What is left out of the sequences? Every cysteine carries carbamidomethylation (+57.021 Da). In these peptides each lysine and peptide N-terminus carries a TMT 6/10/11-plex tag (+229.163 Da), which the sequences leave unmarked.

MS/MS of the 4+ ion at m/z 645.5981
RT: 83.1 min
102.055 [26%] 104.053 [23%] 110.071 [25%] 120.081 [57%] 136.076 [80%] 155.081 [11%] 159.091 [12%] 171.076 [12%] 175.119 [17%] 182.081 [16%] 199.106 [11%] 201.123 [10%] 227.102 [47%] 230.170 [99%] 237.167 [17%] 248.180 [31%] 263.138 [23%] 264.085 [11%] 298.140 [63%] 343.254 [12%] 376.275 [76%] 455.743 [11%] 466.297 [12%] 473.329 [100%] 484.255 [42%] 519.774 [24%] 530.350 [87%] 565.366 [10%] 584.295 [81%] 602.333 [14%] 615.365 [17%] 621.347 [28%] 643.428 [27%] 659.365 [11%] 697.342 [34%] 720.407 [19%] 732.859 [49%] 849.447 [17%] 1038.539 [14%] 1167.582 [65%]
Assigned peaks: y1 (376.275); y2 (473.329); y2++ (237.167); y3 (530.350); y4 (643.428); b2 (466.297); b3 (565.366); b6++ (455.743); b7++ (484.255); b8 (1038.539); b8++ (519.774); b9 (1167.582); b9++ (584.295); b11++ (697.342); b12++ (732.859); int(GP) (155.081); int(EP-CO) (199.106); int(EP) (227.102); int(AEP) (298.140); immonium E (102.055); immonium M (104.053); immonium H (110.071); whole tag (230.170)
Proposed sequence: VHVSEEGAEPEAMLEVLGPK, confident, 99%
Mods: only the fixed ones; Chemical formula: C108[13C]8H189N25[15N]2O36S; Theoretical neutral mass: 2578.3718 Da; Intensity explained: 71%; Cleavages seen: 12 of 19; Source protein: Gelsolin (GSN, Q3SX14); Position in protein: 207-226; Organism: Bos taurus

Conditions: Biological source: Bos taurus. Conditions of this sample: strain: Holstein; material: blood plasma. Proteins were subjected to digestion with trypsin. Instrument used: Q Exactive Plus.